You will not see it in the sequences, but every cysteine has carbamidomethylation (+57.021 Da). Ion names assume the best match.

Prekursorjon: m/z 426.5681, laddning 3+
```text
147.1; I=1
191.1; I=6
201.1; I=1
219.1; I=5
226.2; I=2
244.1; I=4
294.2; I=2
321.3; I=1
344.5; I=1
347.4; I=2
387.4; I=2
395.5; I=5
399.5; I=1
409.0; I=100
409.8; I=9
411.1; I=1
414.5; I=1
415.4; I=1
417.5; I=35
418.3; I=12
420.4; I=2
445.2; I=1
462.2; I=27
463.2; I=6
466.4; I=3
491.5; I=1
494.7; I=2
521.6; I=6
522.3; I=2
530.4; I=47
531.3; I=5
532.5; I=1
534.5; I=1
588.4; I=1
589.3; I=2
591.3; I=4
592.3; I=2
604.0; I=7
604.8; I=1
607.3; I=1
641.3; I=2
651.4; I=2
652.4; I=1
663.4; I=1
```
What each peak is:
- 409.0: y7^2+
- 530.4: y9^2+
- 462.2: b4
- 604.0: y10^2+
- 463.2: b4 13C
- 191.1: a2
- 219.1: b2
- 591.3: y5
- 466.4: y8^2+
- 592.3: y5 13C
Interpretation: AFQDPKPTFVK, 99%
Modified residues: none
Molecular formula: C61H92N14O16
Theoretical neutral mass: 1276.6816 Da
Residues whose order the peaks leave open: P5-K6, P7-K11

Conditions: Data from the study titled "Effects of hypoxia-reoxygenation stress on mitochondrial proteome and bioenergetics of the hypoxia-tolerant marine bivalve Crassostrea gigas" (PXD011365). The biological material was derived from Magallana gigas. Sample details: material: gill mitochondria; extract: phosphoprotein-enriched mitochondrial proteins. Digestion: trypsin. Fragments were measured at unit resolution, so match them within 0.5 m/z.